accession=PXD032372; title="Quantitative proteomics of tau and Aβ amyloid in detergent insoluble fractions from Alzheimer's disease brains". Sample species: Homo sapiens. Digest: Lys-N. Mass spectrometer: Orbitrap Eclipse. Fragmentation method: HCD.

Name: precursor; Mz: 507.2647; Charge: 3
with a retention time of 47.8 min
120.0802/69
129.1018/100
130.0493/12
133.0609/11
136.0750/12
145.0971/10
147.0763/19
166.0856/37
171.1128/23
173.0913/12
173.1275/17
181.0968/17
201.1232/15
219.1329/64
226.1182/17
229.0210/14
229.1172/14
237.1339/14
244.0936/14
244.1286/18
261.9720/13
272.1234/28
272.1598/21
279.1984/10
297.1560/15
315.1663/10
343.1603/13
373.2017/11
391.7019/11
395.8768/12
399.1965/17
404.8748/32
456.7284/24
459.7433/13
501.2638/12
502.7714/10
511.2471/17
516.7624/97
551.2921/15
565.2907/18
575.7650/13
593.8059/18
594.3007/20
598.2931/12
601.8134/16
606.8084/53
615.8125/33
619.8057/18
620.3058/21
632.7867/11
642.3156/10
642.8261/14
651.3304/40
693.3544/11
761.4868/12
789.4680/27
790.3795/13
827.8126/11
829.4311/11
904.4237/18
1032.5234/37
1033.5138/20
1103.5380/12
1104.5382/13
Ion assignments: 219.13 = y2; 459.74 = b8++; 1032.52 = b9; 516.76 = b9++; 565.29 = b10++; 615.81 = b11++; 651.33 = b12++; 201.12 = y2-H2O; 272.16 = y3-H2O; 601.81 = y11-H2O++; 226.12 = b2-NH3; 606.81 = b11-H2O++; 501.26 = prec-H2O+++; 145.10 = int TA-CO; 171.11 = int GL; 173.09 = int TA; 120.08 = immonium F
Proposed sequence: KNGLSRDFNPTATV
How sure: strong, 90%
PTMs: none
Elemental formula: C65H106N20O22
Calculated monoisotopic mass: 1518.7791 Da
Backbone bonds with an ion: 5 of 13
Order taken from the database: K1-F8, T13-V14